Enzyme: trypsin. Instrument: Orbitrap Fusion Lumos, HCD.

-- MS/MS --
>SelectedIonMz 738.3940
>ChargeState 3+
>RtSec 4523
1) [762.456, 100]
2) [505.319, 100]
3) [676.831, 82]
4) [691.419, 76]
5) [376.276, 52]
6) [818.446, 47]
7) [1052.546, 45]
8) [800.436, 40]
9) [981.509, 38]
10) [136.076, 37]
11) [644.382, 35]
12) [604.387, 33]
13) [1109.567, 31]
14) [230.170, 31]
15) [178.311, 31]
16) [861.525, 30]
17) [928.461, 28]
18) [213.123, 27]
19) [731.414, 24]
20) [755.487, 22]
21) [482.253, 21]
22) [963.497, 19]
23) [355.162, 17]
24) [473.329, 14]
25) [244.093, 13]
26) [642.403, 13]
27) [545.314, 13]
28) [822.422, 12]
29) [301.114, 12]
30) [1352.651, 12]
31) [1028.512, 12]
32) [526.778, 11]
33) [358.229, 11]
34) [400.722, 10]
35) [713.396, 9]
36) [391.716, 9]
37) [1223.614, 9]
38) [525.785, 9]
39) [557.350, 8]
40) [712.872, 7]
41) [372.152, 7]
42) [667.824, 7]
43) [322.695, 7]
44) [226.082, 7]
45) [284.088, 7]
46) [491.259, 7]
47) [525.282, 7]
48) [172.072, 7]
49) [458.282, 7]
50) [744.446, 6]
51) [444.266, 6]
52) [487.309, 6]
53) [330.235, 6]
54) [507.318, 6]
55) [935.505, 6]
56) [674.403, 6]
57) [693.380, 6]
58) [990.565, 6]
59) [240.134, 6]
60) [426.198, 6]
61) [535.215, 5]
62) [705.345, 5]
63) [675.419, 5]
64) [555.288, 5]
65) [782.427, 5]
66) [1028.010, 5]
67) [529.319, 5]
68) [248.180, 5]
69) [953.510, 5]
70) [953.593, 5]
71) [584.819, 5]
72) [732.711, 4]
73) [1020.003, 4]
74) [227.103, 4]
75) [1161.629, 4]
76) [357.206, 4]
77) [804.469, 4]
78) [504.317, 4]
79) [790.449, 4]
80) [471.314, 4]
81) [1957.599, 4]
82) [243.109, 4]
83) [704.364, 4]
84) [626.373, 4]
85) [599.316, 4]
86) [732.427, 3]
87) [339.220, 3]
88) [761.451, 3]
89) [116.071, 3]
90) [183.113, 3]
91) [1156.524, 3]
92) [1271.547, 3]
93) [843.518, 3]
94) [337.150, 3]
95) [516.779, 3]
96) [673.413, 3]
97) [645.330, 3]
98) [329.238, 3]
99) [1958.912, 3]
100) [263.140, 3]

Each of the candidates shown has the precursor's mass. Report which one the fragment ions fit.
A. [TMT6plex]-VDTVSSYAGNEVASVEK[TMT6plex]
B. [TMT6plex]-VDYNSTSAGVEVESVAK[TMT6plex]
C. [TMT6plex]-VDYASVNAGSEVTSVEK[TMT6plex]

A
Matched ions (b and y): 19 for A, 9 for B and 6 for C.

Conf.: high
Peaks accounted for: {"immonium Y": 136.076, "internal GN": 172.072, "internal NE-H2O": 226.082, "tag ion": 230.170, "internal AGN": 243.109, "internal NE": 244.093, "internal GNE": 301.114, "b1": 329.238, "internal AGNE": 372.152, "y1": 376.276, "b2": 444.266, "y2-H2O": 487.309, "y2": 505.319, "b3": 545.314, "y3": 604.387, "b4-H2O": 626.373, "b4": 644.382, "y4-H2O": 673.413, "y4": 691.419, "b5": 731.414, "y5-H2O": 744.446, "y5": 762.456, "a6": 790.449, "b6-H2O": 800.436, "b6": 818.446, "y6-H2O": 843.518, "y6": 861.525, "a7": 953.510, "b7-H2O": 963.497, "b7": 981.509, "y7": 990.565, "b8": 1052.546, "b9": 1109.567, "y9": 1161.629, "b10": 1223.614, "b11": 1352.651}